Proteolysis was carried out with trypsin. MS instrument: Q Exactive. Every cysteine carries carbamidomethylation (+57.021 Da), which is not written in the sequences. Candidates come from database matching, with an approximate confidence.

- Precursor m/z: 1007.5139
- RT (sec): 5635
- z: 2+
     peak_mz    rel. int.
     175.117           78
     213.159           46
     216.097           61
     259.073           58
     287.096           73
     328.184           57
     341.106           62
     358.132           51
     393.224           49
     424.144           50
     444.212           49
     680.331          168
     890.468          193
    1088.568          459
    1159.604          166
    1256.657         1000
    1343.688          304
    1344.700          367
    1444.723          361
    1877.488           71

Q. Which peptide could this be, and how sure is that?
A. LVDNGATSPAPTPLSEAAFR, 0.99

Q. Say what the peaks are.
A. y12 1256.657, y10 1088.568, y13+i 1344.700, y14 1444.723, y13 1343.688, y8 890.468, y6 680.331, y11 1159.604, y1 175.117, int(DNG) 287.096, b3 328.184, int(DNGA) 358.132, y3 393.224, b2 213.159

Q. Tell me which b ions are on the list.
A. b2 and b3.

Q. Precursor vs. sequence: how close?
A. Referenced to the computed m/z of 1007.5156, the error is -1.7 ppm.

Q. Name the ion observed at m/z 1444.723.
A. The signal at m/z 1444.723 is annotated y14: the last 14 residues (TSPAPTPLSEAAFR), charge 1+.

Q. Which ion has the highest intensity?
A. Ion y12 is the peak at m/z 1256.657: the last 12 residues (PAPTPLSEAAFR), charge 1+.